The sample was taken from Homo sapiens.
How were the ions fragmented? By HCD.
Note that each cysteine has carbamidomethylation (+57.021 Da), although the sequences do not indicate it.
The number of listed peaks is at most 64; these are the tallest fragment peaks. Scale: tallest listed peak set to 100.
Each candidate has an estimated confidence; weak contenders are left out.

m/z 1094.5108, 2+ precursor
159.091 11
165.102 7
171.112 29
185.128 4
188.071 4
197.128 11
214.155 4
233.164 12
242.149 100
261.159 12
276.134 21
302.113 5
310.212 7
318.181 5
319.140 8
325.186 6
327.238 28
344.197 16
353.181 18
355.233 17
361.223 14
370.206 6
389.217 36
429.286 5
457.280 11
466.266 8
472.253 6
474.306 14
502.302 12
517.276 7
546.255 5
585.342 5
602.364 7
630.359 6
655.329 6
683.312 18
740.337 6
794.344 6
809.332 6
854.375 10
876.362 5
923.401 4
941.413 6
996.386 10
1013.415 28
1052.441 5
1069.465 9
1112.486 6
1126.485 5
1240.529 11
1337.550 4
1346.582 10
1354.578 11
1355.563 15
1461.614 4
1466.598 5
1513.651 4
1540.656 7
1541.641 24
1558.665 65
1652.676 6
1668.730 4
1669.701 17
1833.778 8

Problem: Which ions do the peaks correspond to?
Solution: [(319.140, "y2 +NW"), (876.362, "y9"), (1013.415, "y10 +H"), (1112.486, "y11 +V"), (1346.582, "y13 +SF"), (1461.614, "y14 +D"), (1558.665, "y15 +P"), (1833.778, "y17 +FQ"), (171.112, "b2 +LG"), (242.149, "b3 +A"), (355.233, "b4 +L"), (502.302, "b5 +F"), (630.359, "b6 +Q"), (302.113, "y2-NH3"), (996.386, "y10-NH3"), (1540.656, "y15-H2O"), (1541.641, "y15-NH3"), (1669.701, "y16-NH3"), (214.155, "a3"), (327.238, "a4"), (474.306, "a5"), (602.364, "a6"), (185.128, "internal AL"), (233.164, "internal LF-CO"), (261.159, "internal LF"), (276.134, "internal FQ"), (389.217, "internal LFQ"), (546.255, "internal PDSFV"), (683.312, "internal PDSFVH"), (159.091, "imm(W)")]

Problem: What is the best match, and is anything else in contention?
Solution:
* LGALFQPDSFVHGNSGAGNNW, 99%

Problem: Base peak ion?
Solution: The ion b3 gives the peak at m/z 242.149; it corresponds to the first 3 residues (LGA), charge 1+.

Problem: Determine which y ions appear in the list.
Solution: y2, y9, y10, y11, y13, y14, y15 and y17.

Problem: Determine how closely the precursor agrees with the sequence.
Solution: A theoretical m/z of 1094.5140 puts the error at -2.9 ppm.